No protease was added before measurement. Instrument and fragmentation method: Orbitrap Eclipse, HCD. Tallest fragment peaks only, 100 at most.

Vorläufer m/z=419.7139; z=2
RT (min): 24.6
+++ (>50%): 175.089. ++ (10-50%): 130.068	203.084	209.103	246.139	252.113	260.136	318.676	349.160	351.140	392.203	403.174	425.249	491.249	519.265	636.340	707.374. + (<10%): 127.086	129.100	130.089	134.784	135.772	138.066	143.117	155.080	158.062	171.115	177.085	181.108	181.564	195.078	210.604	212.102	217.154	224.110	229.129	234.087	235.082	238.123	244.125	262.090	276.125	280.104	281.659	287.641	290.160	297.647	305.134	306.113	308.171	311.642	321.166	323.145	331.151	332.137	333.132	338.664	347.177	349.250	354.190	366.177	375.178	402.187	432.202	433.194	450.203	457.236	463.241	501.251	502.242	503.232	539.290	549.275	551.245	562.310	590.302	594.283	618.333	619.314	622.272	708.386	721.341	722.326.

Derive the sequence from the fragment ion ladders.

Taking the precursor at m/z 419.7139 with its charge of 2+, we get a neutral mass of 837.413 Da.

Series: y; read from: C-terminus; start: water plus a proton (19.018):
y2 217.154: +198.136 = maybe V + V
y4 425.249: +208.095 = perhaps A + H (order unknown)
y5 539.290: +114.041 = N
y6 636.340: +97.050 = P
y7 707.374: +71.034 = A
Beyond the last y ion, up to the whole peptide (MH+): 131.05 = M

The b series is read from the N-terminus and starts from a proton (1.007):
b2 203.084: +202.077 = perhaps A + M, or D + S, or T + T (order unknown)
b 551.245: +348.161 = an unassigned stretch
b 622.272: +71.027 = A
b 721.341: +99.069 = V
Taking water and the last b ion from MH+ leaves 99.07 = V

Across the two ladders, b 551.245 to the complement of y 425.249: 137.07 = H

The peptide MAPNHAVV is the match, with a theoretical mass of 837.417 Da.

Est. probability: 0.99
Fragment ions:
ion	m/z
a2	175.089
b2	203.084
y2	217.154
b5++	276.125
internal-HAV	308.171
b6++	311.642
y6++	318.676
internal-NHA	323.145
internal-PNH	349.160
y7++	354.190
y4	425.249
internal-PNHAV	519.265
y5	539.290
b5	551.245
y6-NH3	619.314
b6	622.272
y6	636.340
y7	707.374
b7	721.341